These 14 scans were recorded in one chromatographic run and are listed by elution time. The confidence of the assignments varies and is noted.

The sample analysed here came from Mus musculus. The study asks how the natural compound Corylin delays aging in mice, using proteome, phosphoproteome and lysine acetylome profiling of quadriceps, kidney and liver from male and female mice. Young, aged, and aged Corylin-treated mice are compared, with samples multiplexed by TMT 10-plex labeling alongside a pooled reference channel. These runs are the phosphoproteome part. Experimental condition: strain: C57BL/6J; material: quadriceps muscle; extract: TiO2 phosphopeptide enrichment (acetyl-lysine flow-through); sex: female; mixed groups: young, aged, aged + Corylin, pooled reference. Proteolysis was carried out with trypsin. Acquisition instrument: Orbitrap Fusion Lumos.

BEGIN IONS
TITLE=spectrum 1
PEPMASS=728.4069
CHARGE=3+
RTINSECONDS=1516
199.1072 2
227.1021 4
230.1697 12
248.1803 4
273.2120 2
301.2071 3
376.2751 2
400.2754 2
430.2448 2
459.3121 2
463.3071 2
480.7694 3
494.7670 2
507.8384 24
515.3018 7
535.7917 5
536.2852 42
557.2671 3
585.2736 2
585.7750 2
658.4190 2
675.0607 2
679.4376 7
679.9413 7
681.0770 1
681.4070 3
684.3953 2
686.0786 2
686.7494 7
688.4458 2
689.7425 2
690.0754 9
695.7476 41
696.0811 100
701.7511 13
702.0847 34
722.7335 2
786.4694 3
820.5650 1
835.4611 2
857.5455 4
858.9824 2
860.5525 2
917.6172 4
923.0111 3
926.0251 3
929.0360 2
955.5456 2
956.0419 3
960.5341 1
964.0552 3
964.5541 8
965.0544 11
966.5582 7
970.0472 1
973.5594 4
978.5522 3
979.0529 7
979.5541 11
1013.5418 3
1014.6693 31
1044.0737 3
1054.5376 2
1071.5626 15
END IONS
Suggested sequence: [TMT6plex]-AVN[Deamidated]S[Phospho]TRETPPK[TMT6plex]SK[TMT6plex], 90%
Chemical formula: C83[13C]12H163N21[15N]3O31P | Source protein: Heterochromatin protein 1-binding protein 3 (Hp1bp3, Q3TEA8) | Protein's organism: Mus musculus
Peak annotations:
376.2751: y1
463.3071: y2
820.5650: y3
917.6172: y4
459.3121: y4²⁺
1014.6693: y5
507.8384: y5²⁺
301.2071: b1
400.2754: b2
515.3018: b3
585.2736: b8²⁺
1071.5626: b8-H3PO4
536.2852: b8-H3PO4²⁺
273.2120: a1
695.7476: precursor-H3PO4³⁺
722.7335: precursor-NH3³⁺
230.1697: tag ion
585.7750: b8²⁺ isotope
696.0811: precursor-H3PO4³⁺ isotope

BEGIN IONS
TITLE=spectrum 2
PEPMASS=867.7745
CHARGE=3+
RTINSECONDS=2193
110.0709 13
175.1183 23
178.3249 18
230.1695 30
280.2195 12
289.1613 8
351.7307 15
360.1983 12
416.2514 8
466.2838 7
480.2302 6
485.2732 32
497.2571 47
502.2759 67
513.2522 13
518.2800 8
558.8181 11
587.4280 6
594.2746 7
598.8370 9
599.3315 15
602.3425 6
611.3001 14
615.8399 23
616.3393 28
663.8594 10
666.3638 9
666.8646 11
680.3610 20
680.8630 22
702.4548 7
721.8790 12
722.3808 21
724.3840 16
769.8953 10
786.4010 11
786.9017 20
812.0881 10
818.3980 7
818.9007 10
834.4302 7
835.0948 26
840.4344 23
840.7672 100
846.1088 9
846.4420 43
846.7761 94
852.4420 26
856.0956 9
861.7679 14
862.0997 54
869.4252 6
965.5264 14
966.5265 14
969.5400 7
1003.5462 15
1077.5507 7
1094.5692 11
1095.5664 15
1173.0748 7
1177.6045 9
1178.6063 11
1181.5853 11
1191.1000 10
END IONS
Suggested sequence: [TMT6plex]-K[TMT6plex]MEGDLN[Deamidated]EMEIQLNHANR, 60% / [TMT6plex]-K[TMT6plex]MEGDLNEMEIQLNHANR at M+1, 10% / something else, 30%
Peak annotations for the first candidate:
175.1183: y1
289.1613: y2
360.1983: y3
497.2571: y4
611.3001: y5
724.3840: y6
852.4420: y7
965.5264: y8
1094.5692: y9
587.4280: b1
818.9007: b10²⁺
480.2302: y4-NH3
594.2746: y5-NH3
1077.5507: y9-NH3
861.7679: precursor-H2O³⁺
862.0997: precursor-NH3³⁺
110.0709: imm. H
230.1695: tag ion
966.5265: y8 isotope
1095.5664: y9 isotope

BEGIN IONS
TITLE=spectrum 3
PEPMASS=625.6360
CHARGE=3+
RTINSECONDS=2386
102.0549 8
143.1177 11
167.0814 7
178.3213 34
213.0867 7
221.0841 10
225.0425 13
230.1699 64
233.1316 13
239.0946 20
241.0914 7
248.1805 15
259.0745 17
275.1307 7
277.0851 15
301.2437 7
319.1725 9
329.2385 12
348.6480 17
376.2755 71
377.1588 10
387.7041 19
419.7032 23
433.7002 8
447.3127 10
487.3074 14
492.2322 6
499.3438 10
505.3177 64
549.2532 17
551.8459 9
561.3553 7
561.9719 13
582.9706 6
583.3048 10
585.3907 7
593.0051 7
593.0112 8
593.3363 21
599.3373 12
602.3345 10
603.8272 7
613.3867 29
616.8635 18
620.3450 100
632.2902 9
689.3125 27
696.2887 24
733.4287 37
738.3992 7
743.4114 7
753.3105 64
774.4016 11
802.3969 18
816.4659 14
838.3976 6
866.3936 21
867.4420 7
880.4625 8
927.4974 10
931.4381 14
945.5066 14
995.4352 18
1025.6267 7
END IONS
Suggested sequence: [TMT6plex]-M[Dioxidation]DGMGIEM[Oxidation]IDEK[TMT6plex], 60% / [TMT6plex]-MDGM[Dioxidation]GIEM[Oxidation]IDEK[TMT6plex], 30%
Source protein: Laminin subunit alpha-2 (Lama2, Q60675) | Protein's organism: Mus musculus
Peak annotations for the first candidate:
376.2755: y1
505.3177: y2
620.3450: y3
733.4287: y4
880.4625: y5
696.2887: b4
753.3105: b5
866.3936: b6
995.4352: b7
487.3074: y2-H2O
602.3345: y3-H2O
816.4659: y5-CH4SO
945.5066: y6-CH4SO
838.3976: a6
102.0549: imm. E
230.1699: tag ion

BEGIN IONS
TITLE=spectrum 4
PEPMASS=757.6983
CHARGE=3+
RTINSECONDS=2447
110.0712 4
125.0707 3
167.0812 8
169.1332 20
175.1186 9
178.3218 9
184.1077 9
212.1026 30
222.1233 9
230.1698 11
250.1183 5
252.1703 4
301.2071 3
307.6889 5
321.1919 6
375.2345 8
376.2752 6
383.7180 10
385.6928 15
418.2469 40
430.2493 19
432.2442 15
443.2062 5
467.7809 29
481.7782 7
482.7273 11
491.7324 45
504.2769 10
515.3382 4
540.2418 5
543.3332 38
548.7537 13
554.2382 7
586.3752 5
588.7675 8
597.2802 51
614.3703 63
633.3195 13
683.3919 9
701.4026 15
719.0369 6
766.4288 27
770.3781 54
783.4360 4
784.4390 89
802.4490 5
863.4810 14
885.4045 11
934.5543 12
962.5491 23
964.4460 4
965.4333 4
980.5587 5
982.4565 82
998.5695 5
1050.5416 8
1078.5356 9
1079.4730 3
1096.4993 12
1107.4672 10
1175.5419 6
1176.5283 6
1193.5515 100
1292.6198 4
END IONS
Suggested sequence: [TMT6plex]-AELAST[Phospho]PVPNPDHQ[Deamidated]ESLR, 90%
Chemical formula: C91[13C]4H153N25[15N]O36P | Source protein: Synaptopodin 2-like protein (Synpo2l, Q8BWB1) | Protein's organism: Mus musculus
Peak annotations:
175.1186: y1
375.2345: y3
504.2769: y4
633.3195: y5
770.3781: y6
385.6928: y6²⁺
885.4045: y7
443.2062: y7²⁺
982.4565: y8
491.7324: y8²⁺
1096.4993: y9
548.7537: y9²⁺
1193.5515: y10
597.2802: y10²⁺
1292.6198: y11
301.2071: b1
430.2493: b2
543.3332: b3
614.3703: b4
701.4026: b5
1078.5356: b8
964.4460: y8-H2O
965.4333: y8-NH3
482.7273: y8-H2O²⁺
1079.4730: y9-NH3
540.2418: y9-NH3²⁺
1175.5419: y10-H2O
1176.5283: y10-NH3
588.7675: y10-NH3²⁺
683.3919: b5-H2O
784.4390: b6-H3PO4
980.5587: b8-H3PO4
515.3382: a3
586.3752: a4
1050.5416: a8
184.1077: internal PN-CO
212.1026: internal PN
110.0712: imm. H
230.1698: tag ion

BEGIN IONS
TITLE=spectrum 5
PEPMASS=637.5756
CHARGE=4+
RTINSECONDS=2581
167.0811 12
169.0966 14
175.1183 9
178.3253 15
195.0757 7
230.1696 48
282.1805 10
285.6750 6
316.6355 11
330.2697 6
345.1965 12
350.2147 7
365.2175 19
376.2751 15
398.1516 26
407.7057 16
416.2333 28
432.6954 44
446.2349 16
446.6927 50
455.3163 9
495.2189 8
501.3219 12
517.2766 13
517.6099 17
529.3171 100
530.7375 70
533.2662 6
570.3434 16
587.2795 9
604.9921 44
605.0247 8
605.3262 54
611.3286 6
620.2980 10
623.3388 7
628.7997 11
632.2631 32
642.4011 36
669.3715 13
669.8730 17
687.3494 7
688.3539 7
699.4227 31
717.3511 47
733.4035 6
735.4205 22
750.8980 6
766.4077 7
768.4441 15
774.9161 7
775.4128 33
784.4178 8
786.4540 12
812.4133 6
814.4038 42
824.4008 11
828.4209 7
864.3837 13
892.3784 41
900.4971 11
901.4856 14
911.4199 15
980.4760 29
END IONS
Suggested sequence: [TMT6plex]-DALLGSNPNK[TMT6plex]PS[Phospho]PPSSPSSR at M+1, 99%
Chemical formula: C100[13C]8H179N28[15N]2O38P | Source protein: Myomesin-1 (Myom1, Q62234) | Protein's organism: Mus musculus
Peak annotations:
175.1183: y1
446.2349: y4
533.2662: y5
620.2980: y6
717.3511: y7
814.4038: y8
407.7057: y8²⁺
345.1965: b1
416.2333: b2
529.3171: b3
642.4011: b4
699.4227: b5
786.4540: b6
900.4971: b7
980.4760: y10-H3PO4
669.3715: y11-H3PO4²⁺
774.9161: y13-H3PO4²⁺
768.4441: b6-H2O
501.3219: a3
230.1696: tag ion
669.8730: y11-H3PO4²⁺ isotope
775.4128: y13-H3PO4²⁺ isotope

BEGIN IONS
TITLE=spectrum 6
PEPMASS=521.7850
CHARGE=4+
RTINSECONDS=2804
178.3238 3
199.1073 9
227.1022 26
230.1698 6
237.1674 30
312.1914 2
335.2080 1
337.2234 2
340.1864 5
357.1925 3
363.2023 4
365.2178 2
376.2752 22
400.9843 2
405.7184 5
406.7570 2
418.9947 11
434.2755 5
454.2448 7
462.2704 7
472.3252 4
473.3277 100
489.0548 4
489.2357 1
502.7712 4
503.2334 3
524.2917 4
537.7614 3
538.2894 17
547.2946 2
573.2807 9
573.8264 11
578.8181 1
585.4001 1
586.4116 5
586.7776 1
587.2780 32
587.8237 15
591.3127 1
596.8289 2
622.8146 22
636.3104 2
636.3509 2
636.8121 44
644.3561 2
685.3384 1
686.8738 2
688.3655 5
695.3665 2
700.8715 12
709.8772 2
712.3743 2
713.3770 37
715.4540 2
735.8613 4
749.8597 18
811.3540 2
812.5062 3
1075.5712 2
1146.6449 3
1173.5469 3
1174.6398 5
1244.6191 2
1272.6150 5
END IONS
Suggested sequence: [TMT6plex]-REES[Phospho]PPPAVPEIPK[TMT6plex], 99%
Chemical formula: C85[13C]8H153N20[15N]2O29P | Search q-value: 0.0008 | Source protein: Titin (Ttn, A2ASS6) | Protein's organism: Mus musculus
Peak annotations:
376.2752: y1
473.3277: y2
237.1674: y2²⁺
586.4116: y3
715.4540: y4
812.5062: y5
406.7570: y5²⁺
644.3561: b3
811.3540: b4
503.2334: b6²⁺
1173.5469: b8
587.2780: b8²⁺
1272.6150: b9
636.8121: b9²⁺
685.3384: b10²⁺
749.8597: b11²⁺
712.3743: y11-NH3²⁺
713.3770: b4-H3PO4
357.1925: b4-H3PO4²⁺
405.7184: b5-H3PO4²⁺
454.2448: b6-H3PO4²⁺
502.7712: b7-H3PO4²⁺
1075.5712: b8-H3PO4
538.2894: b8-H3PO4²⁺
1174.6398: b9-H3PO4
587.8237: b9-H3PO4²⁺
636.3509: b10-H3PO4²⁺
700.8715: b11-H3PO4²⁺
1244.6191: a9
199.1073: internal PE-CO
227.1022: internal PE
340.1864: internal PEI
363.2023: internal PPPA
365.2178: internal PPAV
462.2704: internal PPPAV
591.3127: internal PPAVPE
230.1698: tag ion

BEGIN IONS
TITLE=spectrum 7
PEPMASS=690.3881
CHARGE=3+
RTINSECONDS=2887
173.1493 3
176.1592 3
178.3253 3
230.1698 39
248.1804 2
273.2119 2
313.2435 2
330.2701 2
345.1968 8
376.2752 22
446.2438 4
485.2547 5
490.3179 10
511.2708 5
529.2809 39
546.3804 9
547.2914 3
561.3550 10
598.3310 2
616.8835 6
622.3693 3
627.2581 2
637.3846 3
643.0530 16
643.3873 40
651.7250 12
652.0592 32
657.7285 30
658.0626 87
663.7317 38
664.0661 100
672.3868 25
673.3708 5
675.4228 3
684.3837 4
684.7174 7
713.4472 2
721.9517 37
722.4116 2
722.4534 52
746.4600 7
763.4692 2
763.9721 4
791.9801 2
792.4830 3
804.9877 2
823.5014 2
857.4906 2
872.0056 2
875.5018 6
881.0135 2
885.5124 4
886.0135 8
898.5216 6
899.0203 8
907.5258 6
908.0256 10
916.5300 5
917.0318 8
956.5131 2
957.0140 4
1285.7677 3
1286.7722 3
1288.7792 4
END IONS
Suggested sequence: [TMT6plex]-DTT[Phospho]PIK[TMT6plex]Q[Deamidated]AEGIK[TMT6plex], 80% / something else, 20%
Peak annotations:
376.2752: y1
546.3804: y3
675.4228: y4
746.4600: y5
875.5018: y6
616.8835: y7²⁺
721.9517: y9²⁺
345.1968: b1
446.2438: b2
627.2581: b3
857.4906: y6-H2O
763.4692: y10-H3PO4²⁺
529.2809: b3-H3PO4
657.7285: precursor-H3PO4³⁺
684.3837: precursor-H2O³⁺
684.7174: precursor-NH3³⁺
230.1698: tag ion
722.4534: y9²⁺ isotope
763.9721: y10-H3PO4²⁺ isotope

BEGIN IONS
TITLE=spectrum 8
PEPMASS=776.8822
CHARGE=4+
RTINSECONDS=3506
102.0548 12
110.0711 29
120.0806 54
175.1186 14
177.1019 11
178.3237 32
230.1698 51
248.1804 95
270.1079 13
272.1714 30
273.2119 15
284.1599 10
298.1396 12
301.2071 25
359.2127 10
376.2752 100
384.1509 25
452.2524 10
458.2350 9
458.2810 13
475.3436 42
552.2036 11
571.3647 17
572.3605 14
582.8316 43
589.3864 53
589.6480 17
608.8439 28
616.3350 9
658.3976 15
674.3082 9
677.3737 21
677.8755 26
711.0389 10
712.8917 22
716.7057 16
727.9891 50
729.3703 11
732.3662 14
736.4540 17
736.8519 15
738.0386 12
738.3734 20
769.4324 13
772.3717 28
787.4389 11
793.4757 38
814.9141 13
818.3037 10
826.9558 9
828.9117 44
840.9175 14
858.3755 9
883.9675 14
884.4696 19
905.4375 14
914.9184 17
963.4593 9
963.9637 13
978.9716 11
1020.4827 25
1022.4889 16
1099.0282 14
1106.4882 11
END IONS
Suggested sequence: [TMT6plex]-EVLSQ[Deamidated]GSESFEHIREQELTSEGEPR at M+1, 80% / [TMT6plex]-EVLSQGSESFEHIREQELTSEGEPR at M+2, 5%
Source protein: Cardiomyopathy-associated protein 5 (Cmya5, Q70KF4) | Protein's organism: Mus musculus
Peak annotations for the first candidate:
175.1186: y1
272.1714: y2
458.2350: y4
674.3082: y6
840.9175: y14²⁺
905.4375: y15²⁺
978.9716: y16²⁺
1022.4889: y17²⁺
359.2127: b1
458.2810: b2
571.3647: b3
658.3976: b4
787.4389: b5
769.4324: b5-H2O
772.3717: precursor-NH3⁴⁺
102.0548: imm. E
110.0711: imm. H
120.0806: imm. F
230.1698: tag ion

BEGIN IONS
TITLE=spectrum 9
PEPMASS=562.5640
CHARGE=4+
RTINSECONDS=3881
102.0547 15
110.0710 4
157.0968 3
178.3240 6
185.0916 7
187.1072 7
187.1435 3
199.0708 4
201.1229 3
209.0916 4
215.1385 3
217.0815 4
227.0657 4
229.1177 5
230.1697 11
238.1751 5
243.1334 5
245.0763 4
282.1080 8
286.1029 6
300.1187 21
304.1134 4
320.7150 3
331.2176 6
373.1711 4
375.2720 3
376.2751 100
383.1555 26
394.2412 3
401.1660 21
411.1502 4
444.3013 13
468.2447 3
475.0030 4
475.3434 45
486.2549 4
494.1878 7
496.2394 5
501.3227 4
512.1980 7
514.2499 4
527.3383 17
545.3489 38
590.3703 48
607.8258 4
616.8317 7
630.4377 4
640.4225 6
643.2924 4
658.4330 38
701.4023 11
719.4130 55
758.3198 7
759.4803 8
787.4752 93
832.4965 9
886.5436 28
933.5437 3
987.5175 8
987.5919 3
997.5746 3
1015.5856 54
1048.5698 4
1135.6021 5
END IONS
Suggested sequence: [TMT6plex]-TITLEVEPSDTIEN[Deamidated]VK[TMT6plex], 99%
Chemical formula: C93[13C]8H169N19[15N]2O35 | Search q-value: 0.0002
Peak annotations:
376.2751: y1
475.3434: y2
238.1751: y2²⁺
590.3703: y3
719.4130: y4
832.4965: y5
933.5437: y6
1048.5698: y7
1135.6021: y8
616.8317: y9²⁺
331.2176: b1
444.3013: b2
545.3489: b3
658.4330: b4
787.4752: b5
886.5436: b6
1015.5856: b7
701.4023: y4-H2O
607.8258: y9-H2O²⁺
527.3383: b3-H2O
640.4225: b4-H2O
997.5746: b7-H2O
630.4377: a4
759.4803: a5
987.5919: a7
157.0968: internal PS-CO
185.0916: internal PS
187.1435: internal IT-CO
199.0708: internal DT-H2O
201.1229: internal EV-CO
215.1385: internal IT
217.0815: internal DT
227.0657: internal EN[Deamidated]-H2O
229.1177: internal EV
243.1334: internal LE
245.0763: internal EN[Deamidated]
282.1080: internal PSD-H2O
286.1029: internal SDT-H2O
300.1187: internal PSD
304.1134: internal SDT
401.1660: internal PSDT
514.2499: internal PSDTI
643.2924: internal PSDTIE
102.0547: imm. E
230.1697: tag ion

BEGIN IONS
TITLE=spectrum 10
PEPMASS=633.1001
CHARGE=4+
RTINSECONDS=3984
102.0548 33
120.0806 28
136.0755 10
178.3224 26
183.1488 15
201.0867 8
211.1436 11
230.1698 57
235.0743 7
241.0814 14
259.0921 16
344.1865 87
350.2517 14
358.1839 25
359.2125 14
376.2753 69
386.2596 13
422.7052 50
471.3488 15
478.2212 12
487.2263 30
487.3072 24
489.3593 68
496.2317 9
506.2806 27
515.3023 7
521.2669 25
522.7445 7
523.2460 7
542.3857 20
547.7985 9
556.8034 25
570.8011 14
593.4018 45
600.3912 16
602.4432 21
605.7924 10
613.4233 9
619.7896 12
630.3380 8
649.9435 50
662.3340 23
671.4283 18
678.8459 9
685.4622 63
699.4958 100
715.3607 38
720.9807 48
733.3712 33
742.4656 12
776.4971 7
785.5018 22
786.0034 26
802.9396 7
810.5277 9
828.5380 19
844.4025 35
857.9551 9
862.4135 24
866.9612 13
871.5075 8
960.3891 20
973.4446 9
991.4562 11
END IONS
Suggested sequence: [TMT6plex]-Q[Deamidated]FS[Phospho]SAEEAALK[TMT6plex]EPIIK[TMT6plex], 90%
Chemical formula: C103[13C]12H189N21[15N]3O36P | Source protein: Methylcrotonoyl-CoA carboxylase beta chain, mitochondrial (Mccc2, Q3ULD5) | Protein's organism: Mus musculus
Peak annotations:
376.2753: y1
489.3593: y2
602.4432: y3
699.4958: y4
350.2517: y4²⁺
828.5380: y5
593.4018: y6²⁺
649.9435: y7²⁺
685.4622: y8²⁺
720.9807: y9²⁺
785.5018: y10²⁺
359.2125: b1
506.2806: b2
960.3891: b6
471.3488: y2-H2O
810.5277: y5-H2O
776.4971: y10-H2O²⁺
662.3340: b4-H3PO4
733.3712: b5-H3PO4
862.4135: b6-H3PO4
991.4562: b7-H3PO4
866.9612: b12-H3PO4²⁺
183.1488: internal PI-CO
201.0867: internal AE
211.1436: internal PI
241.0814: internal EE-H2O
259.0921: internal EE
487.3072: internal K[TMT6plex]E
542.3857: internal ALK[TMT6plex]
600.3912: internal LK[TMT6plex]E
613.4233: internal AALK[TMT6plex]
671.4283: internal ALK[TMT6plex]E
102.0548: imm. E
120.0806: imm. F
230.1698: tag ion
786.0034: y10²⁺ isotope

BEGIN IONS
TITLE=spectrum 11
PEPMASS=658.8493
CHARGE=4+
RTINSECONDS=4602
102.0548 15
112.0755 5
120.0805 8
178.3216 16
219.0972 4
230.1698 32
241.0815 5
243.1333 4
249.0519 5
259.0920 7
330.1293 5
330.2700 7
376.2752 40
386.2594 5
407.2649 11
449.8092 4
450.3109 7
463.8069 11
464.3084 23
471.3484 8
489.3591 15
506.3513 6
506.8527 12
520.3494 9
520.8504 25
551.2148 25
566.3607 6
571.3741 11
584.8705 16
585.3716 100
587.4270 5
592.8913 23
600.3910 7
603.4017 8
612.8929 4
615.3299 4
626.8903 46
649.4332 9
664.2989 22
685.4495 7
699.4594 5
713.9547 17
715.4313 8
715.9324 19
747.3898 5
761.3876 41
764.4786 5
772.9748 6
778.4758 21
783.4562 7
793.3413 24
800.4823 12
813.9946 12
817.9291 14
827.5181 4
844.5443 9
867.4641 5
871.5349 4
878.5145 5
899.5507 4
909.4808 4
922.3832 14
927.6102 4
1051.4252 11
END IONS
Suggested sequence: [TMT6plex]-C[Methylthio]GDLEEELK[TMT6plex]IVT[Phospho]NNLK[TMT6plex] at M+1, 99%
Chemical formula: C102[13C]12H195N23[15N]3O37PS2 | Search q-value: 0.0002 | Source protein: Tropomyosin beta chain (Tpm2, P58774) | Protein's organism: Mus musculus
Peak annotations:
376.2752: y1
489.3591: y2
603.4017: y3
551.2148: b3
664.2989: b4
793.3413: b5
922.3832: b6
1051.4252: b7
761.3876: b9²⁺
817.9291: b10²⁺
867.4641: b11²⁺
471.3484: y2-H2O
800.4823: y5-H3PO4
899.5507: y6-H3PO4
685.4495: y8-H3PO4²⁺
600.3910: internal ELK[TMT6plex]
102.0548: imm. E
230.1698: tag ion

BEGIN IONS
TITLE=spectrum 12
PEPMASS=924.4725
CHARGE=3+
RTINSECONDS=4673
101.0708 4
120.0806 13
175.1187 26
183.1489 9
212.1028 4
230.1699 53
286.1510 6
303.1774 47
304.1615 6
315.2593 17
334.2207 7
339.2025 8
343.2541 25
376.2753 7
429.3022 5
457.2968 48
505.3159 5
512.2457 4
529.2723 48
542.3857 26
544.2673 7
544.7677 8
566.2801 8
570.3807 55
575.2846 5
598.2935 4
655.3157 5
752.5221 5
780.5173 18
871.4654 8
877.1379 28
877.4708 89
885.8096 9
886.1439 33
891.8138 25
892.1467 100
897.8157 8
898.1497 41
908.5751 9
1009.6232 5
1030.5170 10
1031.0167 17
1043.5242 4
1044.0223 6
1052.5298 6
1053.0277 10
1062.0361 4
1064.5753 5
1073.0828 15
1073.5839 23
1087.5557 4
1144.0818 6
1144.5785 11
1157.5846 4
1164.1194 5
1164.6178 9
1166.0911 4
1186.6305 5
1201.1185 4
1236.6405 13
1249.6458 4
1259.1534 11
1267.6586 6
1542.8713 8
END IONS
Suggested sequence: [TMT6plex]-INLPIQTFSALNFRETS[Phospho]PEQR at M+1, 80% / [TMT6plex]-INLPIQTFS[Phospho]ALN[Deamidated]FRETSPEQR, 15%
Source protein: Desmin (Des, P31001) | Protein's organism: Mus musculus
Peak annotations for the first candidate:
175.1187: y1
303.1774: y2
529.2723: y4
343.2541: b1
457.2968: b2
570.3807: b3
780.5173: b5
908.5751: b6
1009.6232: b7
286.1510: y2-NH3
512.2457: y4-NH3
598.2935: y5-H3PO4
566.2801: y9-H3PO4²⁺
315.2593: a1
429.3022: a2
542.3857: a3
752.5221: a5
339.2025: internal PIQ
101.0708: imm. Q
120.0806: imm. F
230.1699: tag ion

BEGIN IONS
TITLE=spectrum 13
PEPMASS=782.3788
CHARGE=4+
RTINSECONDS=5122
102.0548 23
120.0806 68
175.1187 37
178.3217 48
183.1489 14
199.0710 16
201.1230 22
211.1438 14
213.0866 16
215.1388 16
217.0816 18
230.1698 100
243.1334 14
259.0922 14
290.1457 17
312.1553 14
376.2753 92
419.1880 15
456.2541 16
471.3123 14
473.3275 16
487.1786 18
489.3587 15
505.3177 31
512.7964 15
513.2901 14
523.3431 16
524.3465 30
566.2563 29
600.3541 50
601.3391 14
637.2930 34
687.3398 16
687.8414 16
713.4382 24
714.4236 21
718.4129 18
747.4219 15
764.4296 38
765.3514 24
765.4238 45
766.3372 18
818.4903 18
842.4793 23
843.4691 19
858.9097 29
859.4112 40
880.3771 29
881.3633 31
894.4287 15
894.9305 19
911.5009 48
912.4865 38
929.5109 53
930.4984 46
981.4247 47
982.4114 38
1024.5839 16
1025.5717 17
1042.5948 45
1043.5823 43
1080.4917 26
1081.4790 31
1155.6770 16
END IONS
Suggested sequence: [TMT6plex]-LQELESLIAN[Deamidated]LGTGDDM[Oxidation]VTDQAFEDR, 50% / [TMT6plex]-LQELESLIANLGTGDDM[Oxidation]VTDQAFEDR at M+1, 30% / [TMT6plex]-LQELESLIANLGTGDDM[Oxidation]VTDQ[Deamidated]AFEDR, 10%
Source protein: Laminin subunit gamma-1 (Lamc1, P02468) | Protein's organism: Mus musculus
Peak annotations for the first candidate:
175.1187: y1
290.1457: y2
419.1880: y3
566.2563: y4
637.2930: y5
765.3514: y6
880.3771: y7
981.4247: y8
1080.4917: y9
471.3123: b2
600.3541: b3
713.4382: b4
842.4793: b5
929.5109: b6
1042.5948: b7
1155.6770: b8
911.5009: b6-H2O
912.4865: b6-NH3
1024.5839: b7-H2O
1025.5717: b7-NH3
102.0548: imm. E
120.0806: imm. F
230.1698: tag ion

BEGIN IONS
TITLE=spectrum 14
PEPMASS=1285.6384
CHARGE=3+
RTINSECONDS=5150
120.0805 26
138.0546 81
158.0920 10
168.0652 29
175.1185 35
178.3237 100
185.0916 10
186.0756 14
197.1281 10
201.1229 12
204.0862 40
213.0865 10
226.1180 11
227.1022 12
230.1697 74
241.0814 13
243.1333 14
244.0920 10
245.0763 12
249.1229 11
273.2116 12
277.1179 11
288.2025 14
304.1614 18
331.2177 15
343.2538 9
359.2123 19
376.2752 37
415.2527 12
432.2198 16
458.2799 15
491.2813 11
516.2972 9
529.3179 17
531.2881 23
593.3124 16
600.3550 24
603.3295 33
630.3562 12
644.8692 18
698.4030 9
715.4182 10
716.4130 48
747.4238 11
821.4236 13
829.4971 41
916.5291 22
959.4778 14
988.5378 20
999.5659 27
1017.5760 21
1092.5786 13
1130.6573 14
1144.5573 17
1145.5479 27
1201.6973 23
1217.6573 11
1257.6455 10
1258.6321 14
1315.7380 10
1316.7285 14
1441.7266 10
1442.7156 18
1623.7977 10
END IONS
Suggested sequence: [TMT6plex]-ASGASILSTLAN[Deamidated]LEGEETFEVTM[Oxidation]LGQAEEVVQER, 55% / [TMT6plex]-ASGASILSTLANLEGEETFEVTM[Oxidation]LGQAEEVVQER at M+1, 30% / something else, 15%
Source protein: T-complex protein 1 subunit alpha (Tcp1, P11983) | Protein's organism: Mus musculus
Peak annotations for the first candidate:
175.1185: y1
304.1614: y2
432.2198: y3
531.2881: y4
630.3562: y5
959.4778: y8
1144.5573: y10
1257.6455: y11
516.2972: b4
603.3295: b5
716.4130: b6
829.4971: b7
916.5291: b8
1017.5760: b9
1130.6573: b10
1201.6973: b11
1316.7285: b12
158.0920: y1-NH3
1441.7266: y13-CH4SO
698.4030: b6-H2O
999.5659: b9-H2O
273.2116: a1
415.2527: internal ILST
120.0805: imm. F
230.1697: tag ion